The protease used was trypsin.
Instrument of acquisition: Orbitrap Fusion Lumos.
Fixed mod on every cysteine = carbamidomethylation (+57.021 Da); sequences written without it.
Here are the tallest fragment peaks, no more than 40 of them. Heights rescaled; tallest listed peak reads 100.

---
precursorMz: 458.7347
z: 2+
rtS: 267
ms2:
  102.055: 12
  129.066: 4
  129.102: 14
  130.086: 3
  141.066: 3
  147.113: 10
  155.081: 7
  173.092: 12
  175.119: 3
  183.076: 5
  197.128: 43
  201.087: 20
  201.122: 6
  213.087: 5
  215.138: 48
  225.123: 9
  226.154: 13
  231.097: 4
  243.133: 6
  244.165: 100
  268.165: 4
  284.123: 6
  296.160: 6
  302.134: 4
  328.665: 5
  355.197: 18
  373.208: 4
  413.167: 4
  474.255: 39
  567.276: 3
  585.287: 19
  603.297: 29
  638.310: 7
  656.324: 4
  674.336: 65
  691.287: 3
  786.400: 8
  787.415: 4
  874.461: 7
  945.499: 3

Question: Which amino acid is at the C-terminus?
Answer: Lysine [K].

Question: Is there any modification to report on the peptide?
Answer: Modifications to report: none.

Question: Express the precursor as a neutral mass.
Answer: 915.455 Da = 2 × (m/z − 1.00728).

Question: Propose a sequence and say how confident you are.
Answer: ELAETEPK, probability 99%

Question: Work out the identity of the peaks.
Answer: {"102.055": "a1", "129.102": "y1-H2O", "130.086": "y1-NH3", "147.113": "y1", "173.092": "AE-CO internal", "183.076": "AE-H2O internal", "201.087": "AE internal", "213.087": "ET-H2O internal", "215.138": "a2", "225.123": "b2-H2O", "226.154": "y2-H2O", "231.097": "ET internal", "243.133": "b2", "244.165": "y2", "284.123": "AET-H2O internal", "296.160": "b3-H2O", "302.134": "AET internal", "328.665": "y6-H2O²⁺", "355.197": "y3-H2O", "373.208": "y3", "474.255": "y4", "585.287": "y5-H2O", "603.297": "y5", "656.324": "y6-H2O", "674.336": "y6", "787.415": "y7"}

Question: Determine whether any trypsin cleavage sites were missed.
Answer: No missed sites.

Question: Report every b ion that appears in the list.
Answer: b2.

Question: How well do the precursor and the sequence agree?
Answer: Taking 458.7347 as the calculated m/z, the error equals -0.1 ppm.

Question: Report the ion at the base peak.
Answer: m/z 244.165 corresponds to y2, i.e. the last 2 residues (PK), charge 1+.